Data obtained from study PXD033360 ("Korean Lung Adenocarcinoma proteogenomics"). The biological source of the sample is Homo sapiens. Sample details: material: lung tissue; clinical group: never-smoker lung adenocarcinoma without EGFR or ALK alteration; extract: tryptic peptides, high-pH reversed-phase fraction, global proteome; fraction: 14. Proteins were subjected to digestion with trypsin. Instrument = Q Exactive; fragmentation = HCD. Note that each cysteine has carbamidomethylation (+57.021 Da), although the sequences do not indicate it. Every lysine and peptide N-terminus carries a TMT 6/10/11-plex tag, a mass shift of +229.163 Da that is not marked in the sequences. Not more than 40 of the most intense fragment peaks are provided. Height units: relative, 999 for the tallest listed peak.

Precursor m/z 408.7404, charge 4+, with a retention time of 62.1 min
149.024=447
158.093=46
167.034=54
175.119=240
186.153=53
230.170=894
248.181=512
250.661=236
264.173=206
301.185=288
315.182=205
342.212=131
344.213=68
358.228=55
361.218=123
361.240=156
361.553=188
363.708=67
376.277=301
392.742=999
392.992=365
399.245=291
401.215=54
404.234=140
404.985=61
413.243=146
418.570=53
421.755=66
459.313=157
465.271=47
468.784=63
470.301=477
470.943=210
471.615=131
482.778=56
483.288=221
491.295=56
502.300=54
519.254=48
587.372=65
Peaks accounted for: y1 376.277 | y4²⁺ 404.234 | y6²⁺ 502.300 | b1 344.213 | b2²⁺ 250.661 | b3²⁺ 315.182 | b4²⁺ 363.708 | b5²⁺ 413.243 | b6²⁺ 491.295 | y2-CH4SO 459.313 | y3-CH4SO 587.372 | y6-CH4SO²⁺ 470.301 | b2-NH3 483.288 | b6-NH3²⁺ 482.778 | prec-CH4SO⁴⁺ 392.742 | cleaved tag 230.170 | prec-CH4SO⁴⁺ isotope 392.992
Best candidate: NREPVRQM[Oxidation]K [very strong, 99%]
Mods: oxidation on M8
Molecular formula: C63[13C]8H124N20[15N]2O19S
Error: -1.1 ppm
Intensity explained: 56%
Bond coverage: 7 of 8
From protein: Syntaxin-binding protein 3 (STXBP3, O00186)
Protein positions: 68-76
Organism: Homo sapiens
Order taken from the database: Q7-M8